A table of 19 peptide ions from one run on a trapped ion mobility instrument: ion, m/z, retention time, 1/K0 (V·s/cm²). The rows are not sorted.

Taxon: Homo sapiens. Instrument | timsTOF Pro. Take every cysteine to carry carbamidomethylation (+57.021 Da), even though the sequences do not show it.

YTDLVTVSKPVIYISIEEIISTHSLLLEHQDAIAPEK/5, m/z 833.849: 105.0 min, 1/K0 1.067
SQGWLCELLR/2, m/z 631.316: 78.8 min, 1/K0 0.957
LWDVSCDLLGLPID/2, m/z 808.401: 108.1 min, 1/K0 1.042
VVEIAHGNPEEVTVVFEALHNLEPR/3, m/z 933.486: 91.7 min, 1/K0 1.179
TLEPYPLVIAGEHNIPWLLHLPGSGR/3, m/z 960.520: 99.9 min, 1/K0 1.137
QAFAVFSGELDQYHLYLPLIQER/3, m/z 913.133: 101.8 min, 1/K0 1.034
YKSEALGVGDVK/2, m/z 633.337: 30.3 min, 1/K0 0.960
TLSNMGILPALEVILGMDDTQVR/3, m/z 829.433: 113.2 min, 1/K0 1.056
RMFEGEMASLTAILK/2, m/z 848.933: 79.1 min, 1/K0 1.114
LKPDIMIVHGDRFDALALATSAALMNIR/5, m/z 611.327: 95.8 min, 1/K0 0.941
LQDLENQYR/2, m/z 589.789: 33.0 min, 1/K0 0.902
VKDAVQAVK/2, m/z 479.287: 12.2 min, 1/K0 0.837
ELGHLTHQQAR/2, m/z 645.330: 13.3 min, 1/K0 0.975
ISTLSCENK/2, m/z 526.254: 20.3 min, 1/K0 0.852
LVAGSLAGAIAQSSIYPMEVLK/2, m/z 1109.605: 97.7 min, 1/K0 1.297
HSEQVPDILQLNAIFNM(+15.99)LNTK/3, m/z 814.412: 96.7 min, 1/K0 0.961
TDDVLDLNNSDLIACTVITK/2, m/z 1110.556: 85.7 min, 1/K0 1.269
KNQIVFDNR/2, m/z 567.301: 23.6 min, 1/K0 0.897
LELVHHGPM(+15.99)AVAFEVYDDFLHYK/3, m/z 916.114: 81.7 min, 1/K0 1.168